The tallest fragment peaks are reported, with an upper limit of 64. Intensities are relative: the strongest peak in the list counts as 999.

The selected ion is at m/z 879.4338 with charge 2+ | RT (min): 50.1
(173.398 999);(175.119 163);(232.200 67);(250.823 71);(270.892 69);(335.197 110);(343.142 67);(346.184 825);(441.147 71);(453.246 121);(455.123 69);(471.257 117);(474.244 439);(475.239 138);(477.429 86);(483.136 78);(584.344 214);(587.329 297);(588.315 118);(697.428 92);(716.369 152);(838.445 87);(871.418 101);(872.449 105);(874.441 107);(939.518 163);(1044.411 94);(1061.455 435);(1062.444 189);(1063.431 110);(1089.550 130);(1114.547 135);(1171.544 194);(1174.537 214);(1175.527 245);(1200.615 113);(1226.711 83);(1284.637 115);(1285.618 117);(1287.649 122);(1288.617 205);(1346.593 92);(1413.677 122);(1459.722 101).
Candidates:
1. AVQTALIGHC[Trioxidation]ELQGNR (85%)
2. none of these (15%)
Modifications: trioxidation on C10 | Formula: C71H120N24O26S | Precursor mass error: +0.2 ppm | Protein's organism: Ferrimicrobium acidiphilum
Fragment ions: y3 = 346.184, y4 = 474.244, y9 = 1061.455, y5 = 587.329, b6 = 584.344, y10 = 1174.537, b11 = 1171.544, y1 = 175.119, y6 = 716.369, b5-H2O = 453.246, b5 = 471.257, b12 = 1284.637, y13 = 1459.722, y9-NH3 = 1044.411, b7 = 697.428

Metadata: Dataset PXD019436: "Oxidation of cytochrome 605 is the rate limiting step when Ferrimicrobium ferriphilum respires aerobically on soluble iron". The sample derives from Ferrimicrobium acidiphilum DSM 19497. The sample: run type: fraction series; strain: DSM 19497; material: cells; fraction: basic reverse phase fraction 01. Protease used: trypsin. Instrument and fragmentation method: Orbitrap Fusion, HCD.